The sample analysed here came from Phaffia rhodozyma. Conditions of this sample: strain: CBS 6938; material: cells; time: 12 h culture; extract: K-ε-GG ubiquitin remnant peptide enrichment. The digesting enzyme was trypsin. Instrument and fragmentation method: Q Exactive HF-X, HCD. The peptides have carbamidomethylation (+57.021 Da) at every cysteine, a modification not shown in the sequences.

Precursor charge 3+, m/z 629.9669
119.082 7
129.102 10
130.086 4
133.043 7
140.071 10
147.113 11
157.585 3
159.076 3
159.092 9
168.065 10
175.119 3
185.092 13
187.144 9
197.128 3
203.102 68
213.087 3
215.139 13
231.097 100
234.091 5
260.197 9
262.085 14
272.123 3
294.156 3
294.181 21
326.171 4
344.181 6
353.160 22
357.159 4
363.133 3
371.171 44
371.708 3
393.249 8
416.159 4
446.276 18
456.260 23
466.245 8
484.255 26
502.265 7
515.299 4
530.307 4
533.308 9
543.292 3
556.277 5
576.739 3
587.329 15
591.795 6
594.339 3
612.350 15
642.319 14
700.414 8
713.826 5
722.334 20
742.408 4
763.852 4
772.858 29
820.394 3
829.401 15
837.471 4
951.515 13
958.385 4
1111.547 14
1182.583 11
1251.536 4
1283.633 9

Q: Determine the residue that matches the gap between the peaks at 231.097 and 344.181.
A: Measured gap 113.084 versus residue mass 113.084: a match to leucine or isoleucine (L/I).

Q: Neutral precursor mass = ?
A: Applying (m/z − 1.00728) × 3 yields 1886.879 Da.

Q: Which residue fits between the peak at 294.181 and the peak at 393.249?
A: A difference of 99.068 is observed; it matches valine (V), residue mass 99.068.

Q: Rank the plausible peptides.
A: TEITCTACGGHIGHVFK (confidence 99%)

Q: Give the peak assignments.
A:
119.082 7 unknown
129.102 10 y1-18
130.086 4 y1-17
133.043 7 Imm-C(cam)
140.071 10 unknown
147.113 11 y1
157.585 3 unknown
159.076 3 unknown
159.092 9 unknown
168.065 10 unknown
175.119 3 unknown
185.092 13 unknown
187.144 9 IT-28 internal
197.128 3 y3^2+
203.102 68 a2
213.087 3 b2-18
215.139 13 IT internal
231.097 100 b2
234.091 5 TC-28 internal
260.197 9 unknown
262.085 14 TC internal
272.123 3 unknown
294.156 3 GHV internal
294.181 21 y2
326.171 4 b3-18
344.181 6 b3
353.160 22 unknown
357.159 4 unknown
363.133 3 TCT internal
371.171 44 unknown
371.708 3 unknown
393.249 8 y3
416.159 4 unknown
446.276 18 unknown
456.260 23 unknown
466.245 8 unknown
484.255 26 unknown
502.265 7 unknown
515.299 4 unknown
530.307 4 y4
533.308 9 unknown
543.292 3 unknown
556.277 5 y10^2+
576.739 3 unknown
587.329 15 y5
591.795 6 y11^2+
594.339 3 unknown
612.350 15 unknown
642.319 14 y12^2+
700.414 8 y6
713.826 5 y13-17^2+
722.334 20 y13^2+
742.408 4 unknown
763.852 4 y14-18^2+
772.858 29 y14^2+
820.394 3 y15-18^2+
829.401 15 y15^2+
837.471 4 y7
951.515 13 y9
958.385 4 unknown
1111.547 14 y10
1182.583 11 y11
1251.536 4 unknown
1283.633 9 y12

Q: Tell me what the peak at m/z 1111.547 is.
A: The peak at m/z 1111.547 comes from y10, that is, the last 10 residues (CGGHIGHVFK), charge 1+.

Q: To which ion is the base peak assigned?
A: Peak m/z 231.097 -> b2: the first 2 residues (TE), charge 1+.

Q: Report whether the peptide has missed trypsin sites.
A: Zero.